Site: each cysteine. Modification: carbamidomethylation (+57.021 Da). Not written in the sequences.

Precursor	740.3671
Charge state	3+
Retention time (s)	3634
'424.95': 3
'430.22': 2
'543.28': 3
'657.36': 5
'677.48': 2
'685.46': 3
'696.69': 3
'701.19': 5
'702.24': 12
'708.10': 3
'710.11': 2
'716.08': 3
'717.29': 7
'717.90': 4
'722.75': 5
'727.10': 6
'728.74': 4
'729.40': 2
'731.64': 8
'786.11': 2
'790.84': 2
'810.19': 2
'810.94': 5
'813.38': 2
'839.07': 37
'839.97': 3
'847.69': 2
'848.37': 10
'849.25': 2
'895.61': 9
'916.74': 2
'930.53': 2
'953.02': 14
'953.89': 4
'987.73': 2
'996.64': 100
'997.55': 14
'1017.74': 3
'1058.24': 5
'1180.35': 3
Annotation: 848.37 = y7; 717.29 = y12²⁺; 839.07 = y14²⁺ +GW; 895.61 = y15²⁺ +I; 953.02 = y16²⁺ +D; 996.64 = y17²⁺ +S; 430.22 = b4; 543.28 = b5 +I; 849.25 = y7 iso1
Leading candidate: NLSDIGWPVFEIPS(ph)PRPSK
Chance of being right: 65%
Alternative assignments: NLSDIGWPVFEIPSPRPS(ph)K (20%)
Localization is not certain.
Observed mass: 2218.079 Da

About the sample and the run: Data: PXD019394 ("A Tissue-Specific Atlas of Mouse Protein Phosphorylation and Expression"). The sample was obtained from Mus musculus. Conditions of this sample: run type: fraction series; material: testis; extract: phosphopeptides, SCX-IMAC enrichment; fraction: 7. Digestion of the proteins employed trypsin. The mass spectrometer used was LTQ Orbitrap, with CID as the fragmentation method. The fragment scans are low resolution (about ±0.5 m/z).